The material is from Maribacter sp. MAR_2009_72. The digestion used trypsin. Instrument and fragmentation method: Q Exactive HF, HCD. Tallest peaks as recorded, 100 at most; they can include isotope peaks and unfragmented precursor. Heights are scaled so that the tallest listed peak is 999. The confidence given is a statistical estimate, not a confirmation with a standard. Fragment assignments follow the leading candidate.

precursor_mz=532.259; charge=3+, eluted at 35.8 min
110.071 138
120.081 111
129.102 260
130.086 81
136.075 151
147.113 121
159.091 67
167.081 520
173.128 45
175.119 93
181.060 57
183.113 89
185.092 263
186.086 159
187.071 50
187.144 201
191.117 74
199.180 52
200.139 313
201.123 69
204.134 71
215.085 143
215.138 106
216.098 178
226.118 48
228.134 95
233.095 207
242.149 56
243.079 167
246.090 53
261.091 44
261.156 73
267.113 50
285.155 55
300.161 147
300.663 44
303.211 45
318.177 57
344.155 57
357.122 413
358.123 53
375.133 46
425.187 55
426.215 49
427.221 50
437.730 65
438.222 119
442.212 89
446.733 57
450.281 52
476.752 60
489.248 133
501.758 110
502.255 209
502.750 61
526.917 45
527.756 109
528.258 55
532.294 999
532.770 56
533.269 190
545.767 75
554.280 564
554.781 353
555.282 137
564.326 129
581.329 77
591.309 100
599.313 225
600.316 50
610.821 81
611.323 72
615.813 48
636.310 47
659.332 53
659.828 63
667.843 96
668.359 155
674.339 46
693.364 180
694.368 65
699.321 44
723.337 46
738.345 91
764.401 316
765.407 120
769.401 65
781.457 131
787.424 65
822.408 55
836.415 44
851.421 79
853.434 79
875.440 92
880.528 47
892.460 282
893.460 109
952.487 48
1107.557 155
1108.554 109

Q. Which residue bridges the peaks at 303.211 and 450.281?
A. The residue mass of phenylalanine (F) is 147.068, which matches the gap of 147.070.

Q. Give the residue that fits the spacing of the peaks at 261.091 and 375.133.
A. Gap 114.042: asparagine (N), residue mass 114.043.

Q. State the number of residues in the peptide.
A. Number of residues: 13.

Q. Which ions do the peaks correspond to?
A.
147.113	y1 +K
303.211	y2 +R
450.281	y3 +F
564.326	y4 +N
693.364	y5 +E
764.401	y6 +A
892.460	y7 +Q
446.733	y7^2
1107.557	y9 +SQ
554.280	y9^2
610.821	y10^2 +I
667.843	y11^2 +N
489.248	y12^3 +M
261.091	b2 +EM
375.133	b3 +N
129.102	y1-18
130.086	y1-17
875.440	y7-17
437.730	y7-18^2
438.222	y7-17^2
501.758	y8-18^2
502.255	y8-17^2
545.767	y9-17^2
659.332	y11-17^2
243.079	b2-18
357.122	b3-18
233.095	a2
344.155	int(SQQ)
120.081	imm F
358.123	b3-18 iso1
554.781	y9^2 iso1
555.282	y9^2 iso2
611.323	y10^2 iso1
659.828	y11-17^2 iso1
694.368	y5 iso1
765.407	y6 iso1
893.460	y7 iso1
1108.554	y9 iso1

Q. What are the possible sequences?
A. EMNISQQAENFRK (confidence 0.99)